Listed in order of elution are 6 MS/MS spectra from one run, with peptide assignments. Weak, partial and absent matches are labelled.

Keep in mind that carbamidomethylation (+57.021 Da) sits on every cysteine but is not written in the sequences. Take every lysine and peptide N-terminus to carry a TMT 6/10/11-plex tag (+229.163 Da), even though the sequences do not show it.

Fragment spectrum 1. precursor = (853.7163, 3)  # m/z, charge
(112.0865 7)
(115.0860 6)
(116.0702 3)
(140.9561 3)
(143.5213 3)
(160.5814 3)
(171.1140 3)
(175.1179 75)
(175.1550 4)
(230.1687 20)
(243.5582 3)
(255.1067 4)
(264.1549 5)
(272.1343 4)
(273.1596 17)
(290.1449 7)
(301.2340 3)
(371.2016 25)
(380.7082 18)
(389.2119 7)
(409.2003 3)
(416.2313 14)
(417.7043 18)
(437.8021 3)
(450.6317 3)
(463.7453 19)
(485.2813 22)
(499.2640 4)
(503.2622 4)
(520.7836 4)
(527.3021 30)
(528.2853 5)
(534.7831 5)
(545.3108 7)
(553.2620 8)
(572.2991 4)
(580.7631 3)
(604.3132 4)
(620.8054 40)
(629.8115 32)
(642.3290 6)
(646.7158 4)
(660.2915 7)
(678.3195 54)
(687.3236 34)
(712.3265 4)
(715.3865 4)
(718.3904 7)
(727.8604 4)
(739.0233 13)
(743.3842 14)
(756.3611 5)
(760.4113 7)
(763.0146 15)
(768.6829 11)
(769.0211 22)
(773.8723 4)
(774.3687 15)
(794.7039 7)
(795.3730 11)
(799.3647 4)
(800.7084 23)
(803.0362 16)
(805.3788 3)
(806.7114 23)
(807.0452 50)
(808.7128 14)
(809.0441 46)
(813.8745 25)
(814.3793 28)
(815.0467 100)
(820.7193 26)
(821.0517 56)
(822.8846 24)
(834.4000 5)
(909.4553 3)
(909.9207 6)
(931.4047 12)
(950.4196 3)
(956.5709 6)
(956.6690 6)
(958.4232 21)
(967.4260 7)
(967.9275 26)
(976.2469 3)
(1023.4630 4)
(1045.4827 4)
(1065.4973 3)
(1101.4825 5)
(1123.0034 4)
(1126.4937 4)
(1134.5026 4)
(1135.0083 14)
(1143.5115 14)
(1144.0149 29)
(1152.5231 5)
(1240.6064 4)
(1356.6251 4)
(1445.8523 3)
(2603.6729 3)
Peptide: GESTRPS[+79.9663]AAGDDVGDSSDVRDR picked at isotope +1
Chance of being right: 99%
Peak labels: {"y1": 175.1179, "y2": 290.1449, "y4": 545.3108, "y4++": 273.1596, "y7": 834.4000, "y7++": 417.7043, "y10++": 553.2620, "b2": 416.2313, "b3": 503.2622, "b4": 604.3132, "b5": 760.4113, "b5++": 380.7082, "y2-H2O": 272.1343, "y4-H2O": 527.3021, "y4-NH3": 528.2853, "y4-H2O++": 264.1549, "y5-H2O": 642.3290, "b5-NH3": 743.3842, "b7-H3PO4++": 463.7453, "b8-H3PO4++": 499.2640, "b9-H3PO4++": 534.7831, "b11-H3PO4": 1240.6064, "b11-H3PO4++": 620.8054, "b12-H3PO4++": 678.3195, "b13-H3PO4++": 727.8604, "b14-H3PO4++": 756.3611, "b15-H3PO4++": 813.8745, "b18-H3PO4++": 958.4232, "b21-H3PO4++": 1143.5115, "p-H3PO4+++": 820.7193, "int. DVR": 371.2016, "Imm-R-NH3": 112.0865, "tag ion": 230.1687, "b15-H3PO4++ M+1": 814.3793, "p-H3PO4+++ M+1": 821.0517, "b21-H3PO4++ M+1": 1144.0149}

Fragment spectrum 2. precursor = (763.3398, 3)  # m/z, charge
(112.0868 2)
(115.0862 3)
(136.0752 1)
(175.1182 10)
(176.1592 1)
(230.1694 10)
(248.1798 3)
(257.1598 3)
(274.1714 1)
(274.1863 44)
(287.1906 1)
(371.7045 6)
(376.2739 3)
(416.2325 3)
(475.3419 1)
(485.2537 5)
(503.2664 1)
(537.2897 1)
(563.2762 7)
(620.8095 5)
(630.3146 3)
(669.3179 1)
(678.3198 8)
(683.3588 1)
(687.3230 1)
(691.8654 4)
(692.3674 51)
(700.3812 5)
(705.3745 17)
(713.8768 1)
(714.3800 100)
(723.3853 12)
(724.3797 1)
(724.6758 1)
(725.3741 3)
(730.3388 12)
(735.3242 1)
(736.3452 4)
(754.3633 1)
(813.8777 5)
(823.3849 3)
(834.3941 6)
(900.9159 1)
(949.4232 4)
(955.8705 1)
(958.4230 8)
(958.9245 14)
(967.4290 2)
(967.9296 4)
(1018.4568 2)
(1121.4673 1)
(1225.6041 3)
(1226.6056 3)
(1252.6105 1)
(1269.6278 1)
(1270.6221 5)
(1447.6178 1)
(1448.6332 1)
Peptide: GEST[+79.9663]RPSAAGDDVGDSSDVR picked at isotope +1
Chance of being right: 55%
Alternative assignments: GES[+79.9663]TRPSAAGDDVGDSSDVR picked at isotope +1 (prob. 40%)
Peak labels, taking the likeliest candidate: {"y1": 175.1182, "y2": 274.1863, "y5": 563.2762, "y7": 735.3242, "y8": 834.3941, "y9": 949.4232, "y11": 1121.4673, "y15": 1447.6178, "b1": 287.1906, "b2": 416.2325, "b3": 503.2664, "y2-NH3": 257.1598, "b3-H2O": 485.2537, "b5-H3PO4++": 371.7045, "b11-H3PO4++": 620.8095, "b12-H3PO4++": 678.3198, "b15-H3PO4++": 813.8777, "b17-H3PO4++": 900.9159, "b18-H3PO4++": 958.4230, "p-H3PO4+++": 730.3388, "Imm-R-NH3": 112.0868, "tag ion": 230.1694, "b18-H3PO4++ M+1": 958.9245, "y15 M+1": 1448.6332}

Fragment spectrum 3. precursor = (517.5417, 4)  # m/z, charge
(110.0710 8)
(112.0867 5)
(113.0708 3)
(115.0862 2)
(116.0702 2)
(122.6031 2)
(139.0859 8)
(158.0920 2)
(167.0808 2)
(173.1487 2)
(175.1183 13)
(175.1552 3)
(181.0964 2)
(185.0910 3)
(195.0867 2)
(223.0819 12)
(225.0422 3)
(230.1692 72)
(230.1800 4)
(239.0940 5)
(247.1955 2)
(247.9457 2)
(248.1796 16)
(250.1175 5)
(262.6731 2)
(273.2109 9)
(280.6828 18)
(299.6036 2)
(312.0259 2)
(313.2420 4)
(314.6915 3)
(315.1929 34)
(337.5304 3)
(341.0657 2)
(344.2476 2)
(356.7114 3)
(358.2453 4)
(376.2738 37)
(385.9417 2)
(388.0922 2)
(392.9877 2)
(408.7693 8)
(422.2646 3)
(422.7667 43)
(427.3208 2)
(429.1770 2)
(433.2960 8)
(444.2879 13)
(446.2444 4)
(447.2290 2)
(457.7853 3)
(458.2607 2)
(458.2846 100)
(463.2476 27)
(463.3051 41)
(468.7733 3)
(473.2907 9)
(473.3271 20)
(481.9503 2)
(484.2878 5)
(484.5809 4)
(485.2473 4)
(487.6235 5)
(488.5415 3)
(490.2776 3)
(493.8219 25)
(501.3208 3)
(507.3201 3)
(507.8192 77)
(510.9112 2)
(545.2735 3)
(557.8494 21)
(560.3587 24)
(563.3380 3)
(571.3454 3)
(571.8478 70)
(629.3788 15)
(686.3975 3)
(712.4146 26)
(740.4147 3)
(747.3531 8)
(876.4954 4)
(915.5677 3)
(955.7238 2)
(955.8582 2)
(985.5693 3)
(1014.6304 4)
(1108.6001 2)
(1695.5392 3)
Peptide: KQEAVQPTS[+79.9663]PSK
Chance of being right: 99%
Peak labels: {"y1": 376.2738, "y2": 463.3051, "y3": 560.3587, "y3++": 280.6828, "b2++": 358.2453, "b3++": 422.7667, "b4": 915.5677, "b4++": 458.2846, "b5": 1014.6304, "b5++": 507.8192, "b6++": 571.8478, "y4-H3PO4": 629.3788, "y4-H3PO4++": 315.1929, "b6-NH3++": 563.3380, "int. PS-H2O": 167.0808, "int. PS": 185.0910, "tag ion": 230.1692}

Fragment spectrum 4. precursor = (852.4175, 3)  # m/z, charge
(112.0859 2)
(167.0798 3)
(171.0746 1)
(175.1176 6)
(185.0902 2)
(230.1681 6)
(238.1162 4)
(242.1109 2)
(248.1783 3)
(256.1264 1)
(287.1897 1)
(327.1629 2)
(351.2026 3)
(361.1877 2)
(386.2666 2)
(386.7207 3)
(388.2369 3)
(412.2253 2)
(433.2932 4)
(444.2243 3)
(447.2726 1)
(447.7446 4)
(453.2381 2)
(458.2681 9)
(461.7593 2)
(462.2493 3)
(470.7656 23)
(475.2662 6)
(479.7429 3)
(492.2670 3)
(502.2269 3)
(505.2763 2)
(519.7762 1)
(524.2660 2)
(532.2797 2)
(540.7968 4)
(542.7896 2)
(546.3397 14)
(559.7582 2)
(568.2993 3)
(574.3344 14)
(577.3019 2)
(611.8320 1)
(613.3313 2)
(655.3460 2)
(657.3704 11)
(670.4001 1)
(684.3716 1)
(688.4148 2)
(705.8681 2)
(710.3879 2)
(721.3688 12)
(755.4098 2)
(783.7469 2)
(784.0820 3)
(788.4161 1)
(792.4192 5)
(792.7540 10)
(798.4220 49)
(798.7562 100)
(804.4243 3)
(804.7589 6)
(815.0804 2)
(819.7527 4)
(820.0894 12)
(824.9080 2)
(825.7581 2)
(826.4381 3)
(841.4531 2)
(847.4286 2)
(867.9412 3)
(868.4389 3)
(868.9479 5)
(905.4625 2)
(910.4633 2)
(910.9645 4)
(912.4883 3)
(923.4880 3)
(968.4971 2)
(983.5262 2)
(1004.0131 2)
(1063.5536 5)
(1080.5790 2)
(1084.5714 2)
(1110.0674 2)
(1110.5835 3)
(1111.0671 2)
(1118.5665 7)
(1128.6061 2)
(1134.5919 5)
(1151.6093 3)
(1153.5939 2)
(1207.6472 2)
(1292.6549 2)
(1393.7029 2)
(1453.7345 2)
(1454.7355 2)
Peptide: GTSVM[+15.9949]PSAATSAAAS[+79.9663]PAASRPVSR
Chance of being right: 99%
Peak labels: {"y1": 175.1176, "y4": 458.2681, "y6++": 351.2026, "y7++": 386.7207, "y9++": 470.7656, "b1": 287.1897, "b2": 388.2369, "b3": 475.2662, "b4": 574.3344, "b5": 721.3688, "y6-NH3": 684.3716, "y7-NH3": 755.4098, "y8-NH3": 826.4381, "y9-NH3": 923.4880, "y9-H2O++": 461.7593, "y9-NH3++": 462.2493, "y10-H3PO4++": 505.2763, "y11-H3PO4": 1080.5790, "y11-H3PO4++": 540.7968, "y12-H3PO4": 1151.6093, "y13-H3PO4++": 611.8320, "y14-H3PO4++": 655.3460, "y15-H3PO4++": 705.8681, "y19-H3PO4++": 868.9479, "b5-CH4SO": 657.3704, "b7-CH4SO": 841.4531, "b8-CH4SO": 912.4883, "b9-CH4SO": 983.5262, "b10-CH4SO": 1084.5714, "a3": 447.2726, "a4": 546.3397, "p-H3PO4+++": 819.7527, "int. PSA-H2O": 238.1162, "int. PSA": 256.1264, "int. PSAA": 327.1629, "int. ASRP": 412.2253, "Imm-R-NH3": 112.0859, "tag ion": 230.1681}

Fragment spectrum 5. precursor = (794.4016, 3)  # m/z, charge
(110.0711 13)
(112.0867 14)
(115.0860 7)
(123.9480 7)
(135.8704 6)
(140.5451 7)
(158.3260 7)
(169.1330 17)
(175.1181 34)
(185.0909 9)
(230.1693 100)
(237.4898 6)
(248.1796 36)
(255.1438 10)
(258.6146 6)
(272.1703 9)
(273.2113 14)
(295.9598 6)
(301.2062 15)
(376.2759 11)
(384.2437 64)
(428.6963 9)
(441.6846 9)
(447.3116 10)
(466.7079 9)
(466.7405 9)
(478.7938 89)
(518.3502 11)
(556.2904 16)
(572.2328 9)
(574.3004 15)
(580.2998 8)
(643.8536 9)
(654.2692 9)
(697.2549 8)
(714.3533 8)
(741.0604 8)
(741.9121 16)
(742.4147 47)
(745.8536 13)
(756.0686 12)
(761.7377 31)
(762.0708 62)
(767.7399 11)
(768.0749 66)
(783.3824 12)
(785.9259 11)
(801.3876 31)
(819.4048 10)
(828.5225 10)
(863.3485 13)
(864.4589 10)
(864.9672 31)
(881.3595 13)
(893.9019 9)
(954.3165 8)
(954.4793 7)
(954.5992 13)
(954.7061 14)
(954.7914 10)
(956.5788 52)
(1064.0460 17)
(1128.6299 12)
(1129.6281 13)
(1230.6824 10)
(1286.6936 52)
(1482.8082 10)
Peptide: AT[+79.9663]GDGTSPVGTGDGAGAAKPR
Chance of being right: 98%
Peak labels: {"y1": 175.1181, "y2": 272.1703, "y6": 828.5225, "y8": 956.5788, "y8++": 478.7938, "y10": 1128.6299, "y12": 1286.6936, "y12++": 643.8536, "y14": 1482.8082, "y14++": 741.9121, "y17++": 864.4589, "b1": 301.2062, "b4": 654.2692, "y2-NH3": 255.1438, "b2-H3PO4": 384.2437, "b4-H3PO4": 556.2904, "b6-H3PO4": 714.3533, "b7-H3PO4": 801.3876, "b7-H2O": 881.3595, "a1": 273.2113, "p-H3PO4+++": 761.7377, "int. SP": 185.0909, "Imm-R-NH3": 112.0867, "tag ion": 230.1693, "p-H3PO4+++ M+1": 762.0708, "y10 M+1": 1129.6281}

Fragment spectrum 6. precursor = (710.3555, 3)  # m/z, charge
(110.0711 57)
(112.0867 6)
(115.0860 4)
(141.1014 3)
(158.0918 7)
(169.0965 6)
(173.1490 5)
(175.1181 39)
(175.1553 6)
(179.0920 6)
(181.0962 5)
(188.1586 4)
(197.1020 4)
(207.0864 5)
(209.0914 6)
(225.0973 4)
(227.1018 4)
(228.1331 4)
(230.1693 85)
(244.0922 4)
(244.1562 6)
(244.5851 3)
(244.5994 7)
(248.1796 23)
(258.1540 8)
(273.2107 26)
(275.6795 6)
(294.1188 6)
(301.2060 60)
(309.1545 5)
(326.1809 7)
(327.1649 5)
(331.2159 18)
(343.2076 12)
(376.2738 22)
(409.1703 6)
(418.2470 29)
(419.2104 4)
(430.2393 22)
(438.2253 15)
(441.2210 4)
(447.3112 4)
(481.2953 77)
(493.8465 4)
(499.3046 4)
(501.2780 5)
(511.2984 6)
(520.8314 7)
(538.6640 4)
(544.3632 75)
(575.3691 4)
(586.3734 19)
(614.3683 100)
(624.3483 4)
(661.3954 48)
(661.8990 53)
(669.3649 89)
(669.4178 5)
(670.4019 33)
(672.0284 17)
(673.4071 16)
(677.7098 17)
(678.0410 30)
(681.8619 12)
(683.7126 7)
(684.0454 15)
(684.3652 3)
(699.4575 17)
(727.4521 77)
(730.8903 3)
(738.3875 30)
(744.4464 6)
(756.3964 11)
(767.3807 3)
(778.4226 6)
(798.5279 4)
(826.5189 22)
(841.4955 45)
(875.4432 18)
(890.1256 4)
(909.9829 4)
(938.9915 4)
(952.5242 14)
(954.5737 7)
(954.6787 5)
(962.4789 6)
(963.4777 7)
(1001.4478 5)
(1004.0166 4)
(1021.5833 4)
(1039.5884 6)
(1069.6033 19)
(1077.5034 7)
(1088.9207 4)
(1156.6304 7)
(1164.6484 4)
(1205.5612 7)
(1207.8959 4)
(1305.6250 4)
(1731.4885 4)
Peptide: TSPVIVQDSHS[+79.9663]PAASPAR
Chance of being right: 99%
Peak labels: {"y1": 175.1181, "y3": 343.2076, "y4": 430.2393, "y5": 501.2780, "y7": 669.3649, "b1": 331.2159, "b2": 418.2470, "b4": 614.3683, "b5": 727.4521, "b6": 826.5189, "b7": 954.5737, "b8": 1069.6033, "b9": 1156.6304, "y1-NH3": 158.0918, "y3-NH3": 326.1809, "y8-H3PO4": 738.3875, "y9-H3PO4": 875.4432, "y9-H3PO4++": 438.2253, "y10-H3PO4": 962.4789, "y11-H3PO4": 1077.5034, "y12-H3PO4": 1205.5612, "b11-H3PO4++": 681.8619, "a4": 586.3734, "a5": 699.4575, "a6": 798.5279, "int. PAAS": 327.1649, "Imm-H": 110.0711, "Imm-R-NH3": 112.0867, "tag ion": 230.1693, "y10-H3PO4 M+1": 963.4777}

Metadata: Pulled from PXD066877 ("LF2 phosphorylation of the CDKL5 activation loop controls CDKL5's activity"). The sample derives from Chlamydomonas reinhardtii. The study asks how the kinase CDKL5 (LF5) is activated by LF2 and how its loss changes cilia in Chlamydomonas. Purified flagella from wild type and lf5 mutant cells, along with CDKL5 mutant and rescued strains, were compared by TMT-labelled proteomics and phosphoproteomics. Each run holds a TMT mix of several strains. The digest was prepared with trypsin. Fragment ions were generated by HCD.